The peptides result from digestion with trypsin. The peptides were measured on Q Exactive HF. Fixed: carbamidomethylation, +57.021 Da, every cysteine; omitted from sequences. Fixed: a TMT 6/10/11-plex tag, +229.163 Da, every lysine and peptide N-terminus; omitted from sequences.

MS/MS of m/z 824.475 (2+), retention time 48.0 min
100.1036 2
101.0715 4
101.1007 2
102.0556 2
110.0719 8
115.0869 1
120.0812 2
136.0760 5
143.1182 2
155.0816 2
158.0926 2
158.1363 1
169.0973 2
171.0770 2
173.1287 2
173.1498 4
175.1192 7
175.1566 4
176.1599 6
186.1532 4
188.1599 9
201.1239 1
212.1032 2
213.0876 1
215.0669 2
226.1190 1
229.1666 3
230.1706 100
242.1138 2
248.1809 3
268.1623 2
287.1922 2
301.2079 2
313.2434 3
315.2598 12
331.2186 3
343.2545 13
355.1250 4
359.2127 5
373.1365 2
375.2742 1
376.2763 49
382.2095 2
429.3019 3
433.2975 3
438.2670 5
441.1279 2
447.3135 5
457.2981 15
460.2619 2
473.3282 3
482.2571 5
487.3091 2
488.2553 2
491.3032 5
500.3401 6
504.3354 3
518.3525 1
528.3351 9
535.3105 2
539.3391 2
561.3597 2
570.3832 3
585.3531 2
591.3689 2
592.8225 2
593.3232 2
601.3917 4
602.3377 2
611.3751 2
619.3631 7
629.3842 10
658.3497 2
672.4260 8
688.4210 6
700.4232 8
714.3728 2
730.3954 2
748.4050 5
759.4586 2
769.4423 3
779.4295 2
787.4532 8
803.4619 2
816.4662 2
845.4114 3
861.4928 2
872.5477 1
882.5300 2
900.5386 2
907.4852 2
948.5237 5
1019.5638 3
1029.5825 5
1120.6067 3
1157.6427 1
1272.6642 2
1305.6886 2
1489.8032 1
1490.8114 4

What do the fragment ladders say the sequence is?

Precursor at m/z 824.475 and 2+, hence neutral mass 1646.935 Da.

y ladder from the C-terminus, baseline water + proton = 19.018:
y1 376.2763: +357.2585 = K(+229.16)
y2 491.3032: +115.0269 = D
y3 619.3631: +128.0599 = Q
y4 748.4050: +129.0419 = E
y5 861.4928: +113.0878 = L/I
y6 948.5237: +87.0309 = S
y7 1019.5638: +71.0401 = A
y8 1120.6067: +101.0429 = T
y10 1305.6886: +185.0819 = a gap consistent with A + N, or G + Q
From the last y ion to the intact peptide (MH+): 342.25 = L/I with the terminal +229.16

b ions: N-terminus first, starting mass one proton (1.007):
b1 343.2545: +342.2472 = L/I with the terminal +229.16
b2 457.2981: +114.0436 = N
b3 528.3351: +71.0370 = A
b4 629.3842: +101.0491 = T
b5 700.4232: +71.0390 = A
b6 787.4532: +87.0300 = S
b7 900.5386: +113.0854 = L/I
b8 1029.5825: +129.0439 = E
b9 1157.6427: +128.0602 = Q
b10 1272.6642: +115.0215 = D
From the last b ion to the whole peptide (MH+, less water): 357.27 = K(+229.16)

It matches LNATASLEQDK, which is 1646.924 Da by calculation. The ladders do not distinguish L from I.

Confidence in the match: 0.99
Interpreted peaks:
m/z 230.1706: intact tag
m/z 376.2763: y(1)
m/z 457.2981: b(2)
m/z 343.2545: b(1)
m/z 315.2598: a(1)
m/z 629.3842: b(4)
m/z 528.3351: b(3)
m/z 787.4532: b(6)
m/z 672.4260: a(5)
m/z 700.4232: b(5)
m/z 619.3631: y(3)
m/z 500.3401: a(3)
m/z 748.4050: y(4)
m/z 948.5237: y(6)
m/z 491.3032: y(2)
m/z 1029.5825: b(8)
m/z 601.3917: a(4)
m/z 355.1250: int EQD-18
m/z 101.0715: Imm-Q
m/z 769.4423: b(6)-18
m/z 429.3019: a(2)
m/z 1120.6067: y(8)
m/z 1019.5638: y(7)
m/z 1272.6642: b(10)
m/z 861.4928: y(5)
m/z 900.5386: b(7)
m/z 1305.6886: y(10)
m/z 102.0556: Imm-E
m/z 602.3377: y(3)-17
m/z 759.4586: a(6)
m/z 611.3751: b(4)-18
m/z 882.5300: b(7)-18
m/z 730.3954: y(4)-18
m/z 373.1365: int EQD
m/z 872.5477: a(7)
m/z 1157.6427: b(9)